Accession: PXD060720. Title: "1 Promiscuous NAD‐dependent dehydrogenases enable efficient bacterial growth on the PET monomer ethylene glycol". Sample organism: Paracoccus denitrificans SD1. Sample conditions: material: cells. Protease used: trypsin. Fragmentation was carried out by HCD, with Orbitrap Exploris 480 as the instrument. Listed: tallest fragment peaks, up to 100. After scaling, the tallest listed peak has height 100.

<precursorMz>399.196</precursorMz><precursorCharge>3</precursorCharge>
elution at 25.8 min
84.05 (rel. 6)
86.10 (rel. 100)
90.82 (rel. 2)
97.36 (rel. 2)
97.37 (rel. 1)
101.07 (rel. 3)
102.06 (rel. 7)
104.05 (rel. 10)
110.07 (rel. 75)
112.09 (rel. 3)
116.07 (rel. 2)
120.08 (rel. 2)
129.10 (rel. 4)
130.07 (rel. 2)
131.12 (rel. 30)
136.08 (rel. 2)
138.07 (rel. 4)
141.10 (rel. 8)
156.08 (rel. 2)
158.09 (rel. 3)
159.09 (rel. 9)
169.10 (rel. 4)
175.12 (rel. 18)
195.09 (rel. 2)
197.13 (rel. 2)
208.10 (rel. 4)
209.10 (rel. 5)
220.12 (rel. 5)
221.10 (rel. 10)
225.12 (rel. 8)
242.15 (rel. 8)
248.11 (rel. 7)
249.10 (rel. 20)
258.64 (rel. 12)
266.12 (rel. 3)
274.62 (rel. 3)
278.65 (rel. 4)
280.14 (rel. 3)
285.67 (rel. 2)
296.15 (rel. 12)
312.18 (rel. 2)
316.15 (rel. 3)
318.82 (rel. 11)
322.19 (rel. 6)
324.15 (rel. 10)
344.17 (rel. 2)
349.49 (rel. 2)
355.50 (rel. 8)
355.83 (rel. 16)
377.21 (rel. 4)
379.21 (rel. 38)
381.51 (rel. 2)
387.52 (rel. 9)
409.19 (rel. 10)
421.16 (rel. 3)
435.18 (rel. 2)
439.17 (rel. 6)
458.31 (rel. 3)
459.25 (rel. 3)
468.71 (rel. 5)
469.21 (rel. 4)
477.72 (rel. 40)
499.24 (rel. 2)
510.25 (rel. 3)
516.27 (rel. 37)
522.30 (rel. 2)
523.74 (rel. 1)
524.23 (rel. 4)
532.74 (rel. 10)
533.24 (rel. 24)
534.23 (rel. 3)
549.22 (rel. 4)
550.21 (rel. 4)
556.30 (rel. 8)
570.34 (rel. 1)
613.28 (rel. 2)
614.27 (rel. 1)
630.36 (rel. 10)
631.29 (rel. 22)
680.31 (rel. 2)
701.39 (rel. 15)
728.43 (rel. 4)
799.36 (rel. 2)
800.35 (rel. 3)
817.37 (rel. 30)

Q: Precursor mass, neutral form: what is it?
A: From (m/z − 1.00728) × 3 we get 1194.566 Da.

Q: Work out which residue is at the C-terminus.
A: It is arginine (R).

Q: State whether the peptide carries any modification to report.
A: No modifications to list.

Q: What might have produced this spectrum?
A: LQHWDHGFR
Confidence: secure
Could also be: n/a

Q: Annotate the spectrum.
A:
84.05 → imm. Q-NH3
86.10 → imm. L/I
101.07 → imm. Q
110.07 → imm. H
112.09 → imm. R-NH3
120.08 → imm. F
158.09 → y1-NH3
159.09 → imm. W
175.12 → y1
195.09 → HG internal
225.12 → b2-NH3
242.15 → b2
258.64 → y4 2+
266.12 → QH internal
296.15 → HW-CO internal
316.15 → y5 2+
318.82 → y7 3+
322.19 → y2
324.15 → HW internal
379.21 → b3
409.19 → b6 2+
439.17 → HWD internal
468.71 → y7-H2O 2+
469.21 → y7-NH3 2+
477.72 → y7 2+
499.24 → y4-NH3
516.27 → y4
532.74 → y8-H2O 2+
533.24 → y8-NH3 2+
613.28 → y5-H2O
614.27 → y5-NH3
631.29 → y5
680.31 → b5
799.36 → b6-H2O
800.35 → b6-NH3
817.37 → b6